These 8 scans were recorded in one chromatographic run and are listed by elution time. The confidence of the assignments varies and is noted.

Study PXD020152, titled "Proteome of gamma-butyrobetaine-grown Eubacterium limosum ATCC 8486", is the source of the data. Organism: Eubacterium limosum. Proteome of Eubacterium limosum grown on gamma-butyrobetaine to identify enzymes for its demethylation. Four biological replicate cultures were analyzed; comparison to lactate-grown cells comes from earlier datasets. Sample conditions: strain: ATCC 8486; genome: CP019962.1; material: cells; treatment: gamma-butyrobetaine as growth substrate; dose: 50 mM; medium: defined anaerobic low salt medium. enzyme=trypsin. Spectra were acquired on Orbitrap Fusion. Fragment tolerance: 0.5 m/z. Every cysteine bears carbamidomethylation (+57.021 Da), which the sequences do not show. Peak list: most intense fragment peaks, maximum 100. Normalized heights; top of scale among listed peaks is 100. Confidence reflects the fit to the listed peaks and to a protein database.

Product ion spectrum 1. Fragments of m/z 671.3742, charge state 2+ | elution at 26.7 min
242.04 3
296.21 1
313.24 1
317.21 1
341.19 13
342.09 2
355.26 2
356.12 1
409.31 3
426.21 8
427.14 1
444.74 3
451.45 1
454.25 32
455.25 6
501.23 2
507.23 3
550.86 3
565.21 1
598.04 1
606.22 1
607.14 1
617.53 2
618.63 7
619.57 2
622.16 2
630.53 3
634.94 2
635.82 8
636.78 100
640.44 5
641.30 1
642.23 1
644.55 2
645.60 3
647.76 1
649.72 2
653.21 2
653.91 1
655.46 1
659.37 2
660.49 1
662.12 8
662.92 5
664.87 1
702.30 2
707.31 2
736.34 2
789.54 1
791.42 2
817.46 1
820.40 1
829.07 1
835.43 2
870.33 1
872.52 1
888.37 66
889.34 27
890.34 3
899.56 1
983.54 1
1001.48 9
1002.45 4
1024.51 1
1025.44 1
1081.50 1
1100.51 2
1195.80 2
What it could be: {"GAIVLPN(deam)GTGNTVK": "80%", "GAIVLPNGTGN(deam)TVK": "5%"}
Marked peaks (top candidate): 242.04 -> b3 | 341.19 -> b4 | 426.21 -> a5 | 444.74 -> y9^2+ | 454.25 -> b5 | 455.25 -> b5 isotope | 550.86 -> y11^2+ | 888.37 -> y9 | 889.34 -> y9 isotope | 1001.48 -> y10 | 1002.45 -> y10 isotope | 1100.51 -> y11

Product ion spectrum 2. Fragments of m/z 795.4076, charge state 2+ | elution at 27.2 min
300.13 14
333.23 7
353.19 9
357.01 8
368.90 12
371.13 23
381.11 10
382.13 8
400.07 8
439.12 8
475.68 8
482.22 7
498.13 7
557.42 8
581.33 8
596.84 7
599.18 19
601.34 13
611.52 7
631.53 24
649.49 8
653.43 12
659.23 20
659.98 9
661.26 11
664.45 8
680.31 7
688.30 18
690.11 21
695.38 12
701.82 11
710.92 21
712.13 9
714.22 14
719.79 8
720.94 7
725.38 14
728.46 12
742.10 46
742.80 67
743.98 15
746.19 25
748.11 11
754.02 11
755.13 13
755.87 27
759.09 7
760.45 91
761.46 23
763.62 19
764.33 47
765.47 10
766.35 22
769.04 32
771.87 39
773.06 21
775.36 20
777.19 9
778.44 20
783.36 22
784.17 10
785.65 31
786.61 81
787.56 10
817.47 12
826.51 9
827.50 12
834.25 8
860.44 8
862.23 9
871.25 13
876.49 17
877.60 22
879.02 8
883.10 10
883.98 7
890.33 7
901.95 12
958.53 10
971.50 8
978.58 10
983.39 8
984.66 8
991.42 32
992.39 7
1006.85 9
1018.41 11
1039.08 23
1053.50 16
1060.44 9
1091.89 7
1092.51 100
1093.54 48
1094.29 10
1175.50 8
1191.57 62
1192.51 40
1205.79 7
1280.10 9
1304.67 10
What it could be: {"VN(deam)AIVTDLNDGSGSVK": "95%"}
Marked peaks: 333.23 -> y3 | 371.13 -> a4 | 381.11 -> b4-18 | 498.13 -> b5 | 581.33 -> b6-18 | 599.18 -> b6 | 649.49 -> y7 | 688.30 -> y14^2+ | 714.22 -> b7 | 786.61 -> p-18^2+ | 827.50 -> b8 | 876.49 -> y9 | 991.42 -> y10 | 992.39 -> y10 isotope | 1092.51 -> y11 | 1093.54 -> y11 isotope | 1191.57 -> y12 | 1192.51 -> y12 isotope | 1304.67 -> y13

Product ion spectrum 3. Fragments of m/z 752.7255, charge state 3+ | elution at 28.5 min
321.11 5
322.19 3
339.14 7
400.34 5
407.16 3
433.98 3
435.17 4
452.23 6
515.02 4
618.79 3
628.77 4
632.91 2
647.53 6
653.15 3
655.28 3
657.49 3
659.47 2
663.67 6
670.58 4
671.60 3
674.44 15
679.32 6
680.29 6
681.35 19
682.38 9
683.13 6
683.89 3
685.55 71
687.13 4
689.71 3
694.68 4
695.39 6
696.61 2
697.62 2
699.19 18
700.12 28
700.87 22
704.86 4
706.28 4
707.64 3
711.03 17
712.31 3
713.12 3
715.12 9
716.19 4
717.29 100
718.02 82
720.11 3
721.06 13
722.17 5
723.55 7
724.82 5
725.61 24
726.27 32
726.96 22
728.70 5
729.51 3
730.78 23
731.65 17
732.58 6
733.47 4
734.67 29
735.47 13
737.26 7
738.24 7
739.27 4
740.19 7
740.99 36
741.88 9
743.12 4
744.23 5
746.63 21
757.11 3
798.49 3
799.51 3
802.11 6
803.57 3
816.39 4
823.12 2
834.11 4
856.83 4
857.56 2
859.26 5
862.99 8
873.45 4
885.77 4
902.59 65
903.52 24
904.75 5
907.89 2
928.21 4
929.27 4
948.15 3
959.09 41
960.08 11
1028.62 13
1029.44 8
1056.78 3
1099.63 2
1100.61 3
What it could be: {"SNHISNYINLAGTLNQDKPR picked at isotope +1": "99%"}
Marked peaks: 339.14 -> b3 | 400.34 -> y3 | 452.23 -> b4 | 685.55 -> y18^3+ | 740.99 -> b14-18^2+ | 746.63 -> p-18^3+ | 816.39 -> b7 | 902.59 -> y16^2+ | 959.09 -> y17^2+ | 1028.62 -> y9 | 1029.44 -> y9 isotope | 1099.63 -> y10

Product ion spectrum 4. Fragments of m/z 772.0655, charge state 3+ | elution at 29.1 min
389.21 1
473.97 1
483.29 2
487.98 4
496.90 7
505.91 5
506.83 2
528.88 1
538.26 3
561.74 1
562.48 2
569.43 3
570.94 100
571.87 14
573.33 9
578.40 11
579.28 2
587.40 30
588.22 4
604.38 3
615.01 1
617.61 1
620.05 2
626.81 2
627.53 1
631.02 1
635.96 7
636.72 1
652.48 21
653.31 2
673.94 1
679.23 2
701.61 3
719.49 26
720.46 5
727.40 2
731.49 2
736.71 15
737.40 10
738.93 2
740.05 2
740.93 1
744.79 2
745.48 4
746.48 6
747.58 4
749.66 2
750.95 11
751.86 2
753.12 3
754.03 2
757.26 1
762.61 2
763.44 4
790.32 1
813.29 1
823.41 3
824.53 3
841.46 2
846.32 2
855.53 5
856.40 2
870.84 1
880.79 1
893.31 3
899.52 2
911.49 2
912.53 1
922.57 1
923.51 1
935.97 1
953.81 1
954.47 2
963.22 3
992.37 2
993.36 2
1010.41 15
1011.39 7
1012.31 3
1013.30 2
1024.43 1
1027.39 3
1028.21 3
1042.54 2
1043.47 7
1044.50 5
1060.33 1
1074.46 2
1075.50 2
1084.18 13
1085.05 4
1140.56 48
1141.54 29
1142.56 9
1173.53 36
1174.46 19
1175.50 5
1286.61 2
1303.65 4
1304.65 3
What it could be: {"AGVHSGDSISVYPPQTLSQEIK picked at isotope +1": "90%"}
Marked peaks: 505.91 -> b11^2+ | 570.94 -> y10^2+ | 578.40 -> b12-18^2+ | 587.40 -> b12^2+ | 604.38 -> y5 | 635.96 -> b13^2+ | 652.48 -> y11^2+ | 736.71 -> y13-18^2+ or y13-17^2+ | 745.48 -> y13^2+ | 855.53 -> b17^2+ | 893.31 -> b10-18 | 1010.41 -> b11 | 1011.39 -> b11 isotope | 1027.39 -> b20^2+ | 1084.18 -> b21^2+ or y20-18^2+ | 1140.56 -> y10 | 1141.54 -> y10 isotope | 1173.53 -> b12 | 1174.46 -> b12 isotope | 1303.65 -> y11 | 1304.65 -> y11 isotope

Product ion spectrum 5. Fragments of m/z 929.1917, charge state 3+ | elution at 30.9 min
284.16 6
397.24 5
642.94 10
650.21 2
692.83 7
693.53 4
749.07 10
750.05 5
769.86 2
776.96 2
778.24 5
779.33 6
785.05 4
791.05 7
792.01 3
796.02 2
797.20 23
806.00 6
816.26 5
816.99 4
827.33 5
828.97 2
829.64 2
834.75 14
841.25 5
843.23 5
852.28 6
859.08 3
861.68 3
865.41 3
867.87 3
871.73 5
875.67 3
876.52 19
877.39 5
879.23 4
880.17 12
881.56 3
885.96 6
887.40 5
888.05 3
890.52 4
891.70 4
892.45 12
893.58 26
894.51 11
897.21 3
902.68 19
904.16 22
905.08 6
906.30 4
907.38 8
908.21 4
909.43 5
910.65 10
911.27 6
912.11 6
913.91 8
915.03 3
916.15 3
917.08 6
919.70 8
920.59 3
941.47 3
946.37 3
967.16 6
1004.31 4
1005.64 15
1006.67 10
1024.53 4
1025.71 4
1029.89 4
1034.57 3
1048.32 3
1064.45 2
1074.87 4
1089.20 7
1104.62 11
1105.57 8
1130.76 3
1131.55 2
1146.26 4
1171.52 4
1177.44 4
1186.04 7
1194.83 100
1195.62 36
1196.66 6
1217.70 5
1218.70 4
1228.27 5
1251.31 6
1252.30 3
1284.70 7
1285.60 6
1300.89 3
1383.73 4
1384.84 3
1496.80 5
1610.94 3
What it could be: {"ALVIPGSVDKKTETQIVINGAAFTSPK picked at isotope +1": "99%"}
Marked peaks: 284.16 -> b3 | 397.24 -> b4 | 797.20 -> y23^3+ | 834.75 -> y24^3+ | 880.17 -> b26^3+ | 890.52 -> b17^2+ | 892.45 -> y9 | 967.16 -> y18^2+ | 1005.64 -> y10 | 1006.67 -> y10 isotope | 1104.62 -> y11 | 1105.57 -> y11 isotope | 1146.26 -> y22^2+ | 1194.83 -> y23^2+ | 1217.70 -> y12 | 1218.70 -> y12 isotope | 1251.31 -> y24^2+ | 1300.89 -> y25^2+

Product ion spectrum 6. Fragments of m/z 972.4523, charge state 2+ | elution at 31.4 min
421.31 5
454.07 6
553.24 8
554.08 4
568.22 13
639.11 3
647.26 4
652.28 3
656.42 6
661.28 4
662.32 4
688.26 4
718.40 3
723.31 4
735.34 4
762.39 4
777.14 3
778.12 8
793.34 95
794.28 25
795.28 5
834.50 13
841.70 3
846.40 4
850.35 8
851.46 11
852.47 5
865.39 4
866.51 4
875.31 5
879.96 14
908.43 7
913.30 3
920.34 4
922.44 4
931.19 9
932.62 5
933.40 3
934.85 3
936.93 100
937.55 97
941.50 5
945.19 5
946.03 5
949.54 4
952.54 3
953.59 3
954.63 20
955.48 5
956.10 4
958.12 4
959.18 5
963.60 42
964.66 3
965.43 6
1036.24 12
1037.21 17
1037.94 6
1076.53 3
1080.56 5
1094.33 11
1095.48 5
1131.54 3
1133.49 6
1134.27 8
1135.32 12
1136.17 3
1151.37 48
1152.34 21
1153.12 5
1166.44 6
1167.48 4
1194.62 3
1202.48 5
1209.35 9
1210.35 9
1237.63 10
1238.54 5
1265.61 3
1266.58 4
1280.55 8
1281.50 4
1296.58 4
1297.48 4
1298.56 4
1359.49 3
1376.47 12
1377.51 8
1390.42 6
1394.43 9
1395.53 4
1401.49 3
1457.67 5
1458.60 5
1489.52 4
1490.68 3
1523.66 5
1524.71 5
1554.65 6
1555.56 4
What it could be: {"EIGADGYAEDAGAAVVFCK picked at isotope +1": "99%"}
Marked peaks: 454.07 -> y3 | 553.24 -> y4 | 554.08 -> y4 isotope | 652.28 -> y5 | 688.26 -> b7-18 | 723.31 -> y6 | 834.50 -> y8-17 | 851.46 -> y8 | 852.47 -> y8 isotope | 922.44 -> y9 | 1037.21 -> y10 | 1131.54 -> b12-18 | 1166.44 -> y11 | 1167.48 -> y11 isotope | 1202.48 -> b13-18 | 1237.63 -> y12 | 1238.54 -> y12 isotope | 1457.67 -> y14 | 1458.60 -> y14 isotope | 1489.52 -> b16 | 1490.68 -> b16 isotope | 1554.65 -> y15-18

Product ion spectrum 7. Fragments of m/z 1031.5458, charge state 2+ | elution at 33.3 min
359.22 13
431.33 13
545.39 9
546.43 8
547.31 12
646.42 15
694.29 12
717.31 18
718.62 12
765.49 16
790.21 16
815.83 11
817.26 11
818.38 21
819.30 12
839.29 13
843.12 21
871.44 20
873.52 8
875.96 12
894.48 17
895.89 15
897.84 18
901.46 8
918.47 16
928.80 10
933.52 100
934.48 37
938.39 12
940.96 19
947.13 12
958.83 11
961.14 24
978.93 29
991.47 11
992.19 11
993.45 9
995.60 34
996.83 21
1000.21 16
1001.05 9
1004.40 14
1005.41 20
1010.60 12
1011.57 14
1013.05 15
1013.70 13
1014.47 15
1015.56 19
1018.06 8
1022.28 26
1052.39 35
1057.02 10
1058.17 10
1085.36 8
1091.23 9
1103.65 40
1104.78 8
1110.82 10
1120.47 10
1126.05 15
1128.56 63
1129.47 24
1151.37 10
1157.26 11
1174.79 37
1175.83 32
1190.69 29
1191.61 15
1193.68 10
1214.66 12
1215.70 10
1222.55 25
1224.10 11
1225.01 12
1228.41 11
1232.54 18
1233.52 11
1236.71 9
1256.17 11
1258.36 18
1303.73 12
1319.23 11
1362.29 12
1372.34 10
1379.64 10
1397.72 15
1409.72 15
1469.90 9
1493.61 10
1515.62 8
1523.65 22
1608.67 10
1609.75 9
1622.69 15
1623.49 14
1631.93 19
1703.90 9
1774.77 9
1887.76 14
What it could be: {"IIILDDSTSAVDTATDAAIR picked at isotope +1": "99%"}
Marked peaks: 359.22 -> y3 | 545.39 -> y5 | 646.42 -> y6 | 717.31 -> y7 | 818.38 -> y8 | 819.30 -> y8 isotope | 871.44 -> b8 | 933.52 -> y9 | 934.48 -> y9 isotope | 1011.57 -> b10-18 | 1015.56 -> y10-17 | 1022.28 -> p-18^2+ | 1103.65 -> y11 | 1104.78 -> y11 isotope | 1128.56 -> b11 | 1129.47 -> b11 isotope | 1190.69 -> y12 | 1191.61 -> y12 isotope | 1397.72 -> b14-18 | 1493.61 -> y15 | 1608.67 -> y16 | 1609.75 -> y16 isotope | 1631.93 -> b16

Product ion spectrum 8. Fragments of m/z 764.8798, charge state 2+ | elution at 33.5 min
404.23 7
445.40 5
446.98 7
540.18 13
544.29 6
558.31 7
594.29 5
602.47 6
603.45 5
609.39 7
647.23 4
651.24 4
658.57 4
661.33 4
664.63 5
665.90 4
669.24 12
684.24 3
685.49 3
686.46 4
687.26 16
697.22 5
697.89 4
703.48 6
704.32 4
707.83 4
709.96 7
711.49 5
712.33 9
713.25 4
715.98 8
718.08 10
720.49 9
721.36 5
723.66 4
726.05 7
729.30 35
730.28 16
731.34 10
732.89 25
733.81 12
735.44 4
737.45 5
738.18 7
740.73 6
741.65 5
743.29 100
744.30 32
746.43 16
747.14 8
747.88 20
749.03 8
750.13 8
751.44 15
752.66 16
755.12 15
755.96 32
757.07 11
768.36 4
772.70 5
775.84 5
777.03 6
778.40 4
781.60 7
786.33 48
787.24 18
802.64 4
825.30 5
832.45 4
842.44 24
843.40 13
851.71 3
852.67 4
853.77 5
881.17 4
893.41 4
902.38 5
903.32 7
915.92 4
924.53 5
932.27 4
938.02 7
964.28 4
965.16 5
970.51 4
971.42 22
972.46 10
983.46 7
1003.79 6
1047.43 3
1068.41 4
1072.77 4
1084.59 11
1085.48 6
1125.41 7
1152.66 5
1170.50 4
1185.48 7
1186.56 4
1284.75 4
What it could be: {"N(deam)DLTLEVPEINDR": "95%"}
Marked peaks: 404.23 -> y3 | 540.18 -> b5-18 | 558.31 -> b5 | 669.24 -> b6-18 | 687.26 -> b6 | 743.29 -> y6 | 744.30 -> y6 isotope | 755.96 -> p-18^2+ | 768.36 -> b7-18 | 786.33 -> b7 | 787.24 -> b7 isotope | 842.44 -> y7 | 843.40 -> y7 isotope | 971.42 -> y8 | 972.46 -> y8 isotope | 1084.59 -> y9 | 1085.48 -> y9 isotope | 1185.48 -> y10 | 1186.56 -> y10 isotope